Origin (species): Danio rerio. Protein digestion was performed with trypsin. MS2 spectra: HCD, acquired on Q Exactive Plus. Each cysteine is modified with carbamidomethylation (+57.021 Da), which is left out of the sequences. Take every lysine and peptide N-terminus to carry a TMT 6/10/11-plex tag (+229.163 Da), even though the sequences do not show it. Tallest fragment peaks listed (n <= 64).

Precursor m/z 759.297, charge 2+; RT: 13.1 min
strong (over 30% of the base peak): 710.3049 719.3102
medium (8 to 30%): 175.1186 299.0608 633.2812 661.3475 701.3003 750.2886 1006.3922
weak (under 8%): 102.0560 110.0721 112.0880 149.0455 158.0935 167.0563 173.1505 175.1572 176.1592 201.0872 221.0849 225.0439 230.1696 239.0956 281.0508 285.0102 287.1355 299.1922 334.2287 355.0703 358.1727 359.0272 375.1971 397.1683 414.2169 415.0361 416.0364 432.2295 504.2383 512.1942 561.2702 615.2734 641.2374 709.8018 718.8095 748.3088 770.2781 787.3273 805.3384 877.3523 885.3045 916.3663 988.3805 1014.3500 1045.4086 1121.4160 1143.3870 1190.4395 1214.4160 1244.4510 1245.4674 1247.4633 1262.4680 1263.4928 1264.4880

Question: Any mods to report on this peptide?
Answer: Yes. To be listed: phosphorylation on S1.

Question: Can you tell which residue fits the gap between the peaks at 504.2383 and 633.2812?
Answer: The gap comes to 129.0429. The residue that fits is glutamate (E), residue mass 129.0426.

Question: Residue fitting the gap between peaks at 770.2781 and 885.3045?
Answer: Taking the difference yields 115.0264, in agreement with aspartate (D), residue mass 115.0269.

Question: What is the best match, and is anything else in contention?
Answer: S[Phospho]DEEDEEAER
Match probability: 99%
Alternatives: none in contention

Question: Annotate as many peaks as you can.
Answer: precursor-H3PO4²⁺ = 710.3049, y1 = 175.1186, y5 = 633.2812, y8 = 1006.3922, precursor-H2O²⁺ = 750.2886, b5-H3PO4 = 787.3273, y3 = 375.1971, whole tag = 230.1696, b5 = 885.3045, y4 = 504.2383, b2 = 512.1942, y7 = 877.3523, b1 = 397.1683, b6 = 1014.3500, b2-H3PO4 = 414.2169, imm R-NH3 = 112.0880, y6 = 748.3088, y9 = 1121.4160, b6-H3PO4 = 916.3663, b7-H3PO4 = 1045.4086, y3-NH3 = 358.1727, imm E = 102.0560, y1-NH3 = 158.0935, b7 = 1143.3870, b3 = 641.2374, y5-H2O = 615.2734, y8-H2O = 988.3805, b8 = 1214.4160, int EA = 201.0872, y2-NH3 = 287.1355, b4 = 770.2781